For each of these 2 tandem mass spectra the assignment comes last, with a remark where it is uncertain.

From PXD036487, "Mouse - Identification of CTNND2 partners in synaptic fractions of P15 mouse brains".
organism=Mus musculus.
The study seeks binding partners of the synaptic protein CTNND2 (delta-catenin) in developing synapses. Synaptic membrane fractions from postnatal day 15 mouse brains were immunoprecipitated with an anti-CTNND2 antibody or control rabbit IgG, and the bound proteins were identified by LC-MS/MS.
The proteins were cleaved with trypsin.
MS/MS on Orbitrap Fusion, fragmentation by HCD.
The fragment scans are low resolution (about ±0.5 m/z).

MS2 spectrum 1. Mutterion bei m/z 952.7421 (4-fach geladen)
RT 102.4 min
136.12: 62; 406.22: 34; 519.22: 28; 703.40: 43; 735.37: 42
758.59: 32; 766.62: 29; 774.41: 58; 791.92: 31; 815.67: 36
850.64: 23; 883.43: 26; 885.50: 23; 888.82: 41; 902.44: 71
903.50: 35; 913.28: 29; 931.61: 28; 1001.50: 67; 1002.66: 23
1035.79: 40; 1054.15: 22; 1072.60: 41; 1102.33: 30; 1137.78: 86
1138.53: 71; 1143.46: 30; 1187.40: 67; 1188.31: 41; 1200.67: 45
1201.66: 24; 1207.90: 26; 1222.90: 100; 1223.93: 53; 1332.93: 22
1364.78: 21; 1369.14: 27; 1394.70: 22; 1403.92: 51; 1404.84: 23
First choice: LLQDFFN(+0.98)GKELNKSINPDEAVAYGAAVQAAILSGDK, 0.55; alternatively LLQDFFNGKELN(+0.98)KSINPDEAVAYGAAVQAAILSGDK, 0.10; alternatively LLQDFFNGKELNKSIN(+0.98)PDEAVAYGAAVQAAILSGDK, 0.10
Annotation (first sequence):
- immonium Y, 136.12
- y4, 406.22
- y5, 519.22
- y7, 703.40
- b19+++, 735.37
- y8, 774.41
- b24-H2O+++ or b24-NH3+++, 883.43
- y9-NH3, 885.50
- y9, 902.44
- y9 M+1, 903.50
- y10, 1001.50
- y10 M+1, 1002.66
- y11, 1072.60
- b19++, 1102.33
- b20++, 1138.53
- y12, 1143.46
- b21++, 1187.40
- y13, 1200.67
- y13 M+1, 1201.66
- b22++, 1222.90
- b24++, 1332.93
- b25++, 1369.14

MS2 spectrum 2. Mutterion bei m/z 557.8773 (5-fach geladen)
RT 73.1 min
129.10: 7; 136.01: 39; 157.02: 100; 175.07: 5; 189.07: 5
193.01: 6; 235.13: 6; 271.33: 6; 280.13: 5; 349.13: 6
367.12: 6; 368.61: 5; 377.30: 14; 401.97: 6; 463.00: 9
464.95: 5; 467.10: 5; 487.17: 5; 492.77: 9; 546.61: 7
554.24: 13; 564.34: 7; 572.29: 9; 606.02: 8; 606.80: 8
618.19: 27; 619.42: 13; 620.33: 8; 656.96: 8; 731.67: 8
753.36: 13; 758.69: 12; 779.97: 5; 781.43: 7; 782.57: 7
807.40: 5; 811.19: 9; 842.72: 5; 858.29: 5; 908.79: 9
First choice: TRDMGGYSTTTDFIKSVIGHLHPHGG isolated at M+1, 0.90
Theoretical neutral mass: 2783.3449 Da; Protein match: Isocitrate dehydrogenase [NAD] subunit, mitochondrial (Idh3b, Q91VA7); Organism: Mus musculus
Annotation:
- immonium Y, 136.01
- y4-H2O, 349.13
- y4, 367.12
- y9++, 463.00
- p-H2O^5, 554.24
- y16+++, 572.29
- b6, 618.19
- a7, 753.36
- b7, 781.43
- y15++, 807.40
- y8, 811.19
- y17++, 908.79